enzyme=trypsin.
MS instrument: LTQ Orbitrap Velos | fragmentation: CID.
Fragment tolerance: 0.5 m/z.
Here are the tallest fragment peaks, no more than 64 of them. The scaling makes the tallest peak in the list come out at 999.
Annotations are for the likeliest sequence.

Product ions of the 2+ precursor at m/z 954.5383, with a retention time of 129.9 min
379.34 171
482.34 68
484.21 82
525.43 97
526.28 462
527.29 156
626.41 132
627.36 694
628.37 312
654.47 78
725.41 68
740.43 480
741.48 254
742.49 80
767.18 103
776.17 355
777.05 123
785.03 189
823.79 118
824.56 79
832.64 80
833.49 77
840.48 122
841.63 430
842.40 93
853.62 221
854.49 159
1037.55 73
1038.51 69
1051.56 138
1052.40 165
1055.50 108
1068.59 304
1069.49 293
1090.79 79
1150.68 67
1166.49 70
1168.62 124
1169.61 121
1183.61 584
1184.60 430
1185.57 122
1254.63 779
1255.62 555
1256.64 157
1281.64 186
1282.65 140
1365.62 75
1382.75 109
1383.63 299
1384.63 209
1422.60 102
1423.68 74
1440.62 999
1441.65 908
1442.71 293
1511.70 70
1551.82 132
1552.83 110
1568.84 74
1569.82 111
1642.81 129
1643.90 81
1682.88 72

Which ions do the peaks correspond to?
y3 +IDK[Label:2H(4)] (379.34) | y4 +F (526.28) | y5 +T (627.36) | y6 +L (740.43) | y7 +L (853.62) | y9 +QS (1068.59) | y10 +D (1183.61) | y11 +A (1254.63) | y12 +E (1383.63) | y13 +G (1440.62) | y14 +Q (1568.84) | y14^2+ (785.03) | y15^2+ +L (841.63) | b5 (525.43) | b6 +E (654.47) | b7 +A (725.41) | b8 +D (840.48) | b10 +QS (1055.50) | b11 +L (1168.62) | b12 +L (1281.64) | b13 +T (1382.75) | b15 +FI (1642.81) | y9-NH3 (1051.56) | y10-NH3 (1166.49) | y14-NH3 (1551.82) | y15-H2O^2+ (832.64) | b10-H2O (1037.55) | b11-H2O (1150.68) | b14-H2O (1511.70) | a6 (626.41) | y4 13C (527.29) | y5 13C (628.37) | y6 13C (741.48) | y10 13C (1184.60) | y11 13C (1255.62) | b12 13C (1282.65) | y12 13C (1384.63) | y13 13C (1441.65) | y14-NH3 13C (1552.83) | b15 13C (1643.90)

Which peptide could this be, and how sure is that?
#1 LLLQGEADQSLLTFIDK[Label:2H(4)], 0.99

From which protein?
DNA-dependent protein kinase catalytic subunit (PRKDC, P78527), residues 3051 to 3067.